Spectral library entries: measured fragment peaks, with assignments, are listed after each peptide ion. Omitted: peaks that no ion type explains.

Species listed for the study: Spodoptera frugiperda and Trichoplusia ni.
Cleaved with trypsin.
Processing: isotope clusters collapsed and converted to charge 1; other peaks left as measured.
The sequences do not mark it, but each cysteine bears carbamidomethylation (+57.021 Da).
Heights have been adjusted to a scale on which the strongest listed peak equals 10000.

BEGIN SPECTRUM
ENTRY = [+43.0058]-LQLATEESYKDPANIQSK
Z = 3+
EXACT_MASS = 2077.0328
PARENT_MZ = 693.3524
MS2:
    mz=1793.884 int=10000 "y16"
    mz=1680.810 int=8284 "y15"
    mz=1250.644 int=1760 "y11"
    mz=872.444 int=1661 "y8"
    mz=805.400 int=3755 "y14(2+)"
    mz=757.423 int=6018 "y7"
    mz=754.867 int=719 "y13(2+)"
    mz=690.338 int=808 "y12(2+)"
    mz=589.330 int=688 "y5"
    mz=398.240 int=962 "b3"
    mz=362.204 int=753 "y3"
    mz=285.155 int=4631 "b2"
    mz=242.150 int=2747 "internal QL"
    mz=234.145 int=2100 "y2"
    mz=228.134 int=2623 "internal NI"
    mz=157.096 int=744 "b1"
    mz=147.114 int=860 "y1"
    mz=136.076 int=1106 "immonium Y"
    mz=129.102 int=3506 "a1"
END SPECTRUM
Reliability: 85%

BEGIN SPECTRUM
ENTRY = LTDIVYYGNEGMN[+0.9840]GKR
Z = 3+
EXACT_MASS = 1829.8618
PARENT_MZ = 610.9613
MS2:
    mz=1388.625 int=1508 "y12"
    mz=1289.558 int=4182 "y11"
    mz=1126.499 int=10000 "y10"
    mz=1109.481 int=674 "y10-NH3"
    mz=963.431 int=7399 "y9"
    mz=946.406 int=727 "y9-NH3"
    mz=906.408 int=1401 "y8"
    mz=808.875 int=513 "y14(2+)"
    mz=792.371 int=616 "y7"
    mz=686.305 int=465 "y12-NH3(2+)"
    mz=663.325 int=4005 "y6"
    mz=606.309 int=624 "y5"
    mz=554.748 int=656 "y10-H2O(2+)"
    mz=475.264 int=2251 "y4"
    mz=443.252 int=644 "b4"
    mz=415.258 int=448 "a4"
    mz=360.236 int=3893 "y3"
    mz=330.165 int=3857 "b3"
    mz=328.186 int=1840 "internal DIV"
    mz=312.155 int=2525 "b3-H2O"
    mz=215.139 int=2064 "b2"
    mz=197.128 int=581 "b2-H2O"
    mz=187.144 int=3187 "a2"
    mz=175.119 int=1460 "y1"
    mz=136.076 int=3627 "immonium Y"
END SPECTRUM
Reliability: 99%